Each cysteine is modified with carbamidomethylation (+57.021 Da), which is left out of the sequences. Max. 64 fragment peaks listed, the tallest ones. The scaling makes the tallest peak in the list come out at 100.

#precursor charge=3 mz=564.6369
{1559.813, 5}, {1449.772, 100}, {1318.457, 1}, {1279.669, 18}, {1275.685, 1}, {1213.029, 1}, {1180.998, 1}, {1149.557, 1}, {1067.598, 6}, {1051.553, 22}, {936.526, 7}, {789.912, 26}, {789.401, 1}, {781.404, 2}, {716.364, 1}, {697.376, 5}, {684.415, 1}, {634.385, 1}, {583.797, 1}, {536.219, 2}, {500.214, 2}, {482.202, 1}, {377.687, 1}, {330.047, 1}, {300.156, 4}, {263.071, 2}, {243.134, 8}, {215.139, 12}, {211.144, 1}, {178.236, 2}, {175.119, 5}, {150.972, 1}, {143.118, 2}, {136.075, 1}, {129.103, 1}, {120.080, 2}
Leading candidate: LEGILDDRYTELVR
Match confidence: 99%
Modifications: none
Molecular formula: C74H122N20O25
Mass error: -0.1 ppm
Source protein: Atlastin-like isoform X1 (LOC113501762, A0A7E5WDP5)
Location: 651-664
Stretches of unproven order: R8-V13
Ions assigned: y12 at 1449.77, y13(2+) at 789.91, y8 at 1051.55, y10 at 1279.67, a2 at 215.14, b2 at 243.13, y7 at 936.53, y1 at 175.12, b3 at 300.16, y13-NH3(2+) at 781.40, y9(2+) at 583.80, y9-NH3 at 1149.56, immonium Y at 136.08

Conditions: Species listed for the study: Spodoptera frugiperda and Trichoplusia ni. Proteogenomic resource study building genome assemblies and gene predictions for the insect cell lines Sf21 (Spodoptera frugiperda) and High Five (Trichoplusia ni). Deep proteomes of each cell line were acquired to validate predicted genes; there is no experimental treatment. Recorded for this sample: strain: High Five; material: cells; extract: tryptic peptides, high pH reversed-phase prefractionated; method: MaxQuant Andromeda peak list, HCD FTMS. Proteolytic enzyme: trypsin. Peaks come from MaxQuant's processed lists, in which most multiply charged fragments are given as 1+.